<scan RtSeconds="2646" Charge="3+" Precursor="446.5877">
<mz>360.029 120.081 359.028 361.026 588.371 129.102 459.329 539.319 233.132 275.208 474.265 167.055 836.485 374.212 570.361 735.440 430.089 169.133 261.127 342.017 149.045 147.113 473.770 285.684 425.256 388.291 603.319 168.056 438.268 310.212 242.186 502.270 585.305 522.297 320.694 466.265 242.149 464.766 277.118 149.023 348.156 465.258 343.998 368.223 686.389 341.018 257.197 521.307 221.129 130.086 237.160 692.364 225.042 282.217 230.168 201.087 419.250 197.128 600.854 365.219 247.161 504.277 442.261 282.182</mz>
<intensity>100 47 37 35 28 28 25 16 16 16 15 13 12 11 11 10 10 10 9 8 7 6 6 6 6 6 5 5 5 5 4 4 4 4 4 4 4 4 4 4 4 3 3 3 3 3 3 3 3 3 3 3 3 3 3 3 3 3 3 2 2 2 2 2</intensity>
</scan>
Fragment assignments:
147.113,y1 +K
275.208,y2 +K
388.291,y3 +I
459.329,y4 +A
230.168,y4^2
588.371,y5 +E
735.440,y6 +F
368.223,y6^2
836.485,y7 +T
539.319,y9^2 +LQ
261.127,b2 +M(+15.99)L
374.212,b3 +L
502.270,b4 +Q
603.319,b5 +T
129.102,y1-18
130.086,y1-17
257.197,y2-18
570.361,y5-18
285.684,y5-18^2
473.770,y8-18^2
474.265,y8-17^2
197.128,b2-64
310.212,b3-64
438.268,b4-64
585.305,b5-18
686.389,b6-64
233.132,a2
425.256,precursor-64^3
201.087,internal EA
242.149,internal LQ
242.186,internal IK
277.118,internal FE
348.156,internal FEA
120.081,Imm-F
Best match: M(+15.99)LLQTFEAIKK - firm, 99%
Mods: oxidation on M1; Formula: C61H104N14O17S; Mass error: -0.9 ppm; Share of listed intensity explained: 54%; Taxon: Homo sapiens; Observed mass: 1336.741 Da; Residues whose order the peaks leave open: M1-L2

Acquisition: Organism of origin: Homo sapiens. The method of fragmentation was HCD.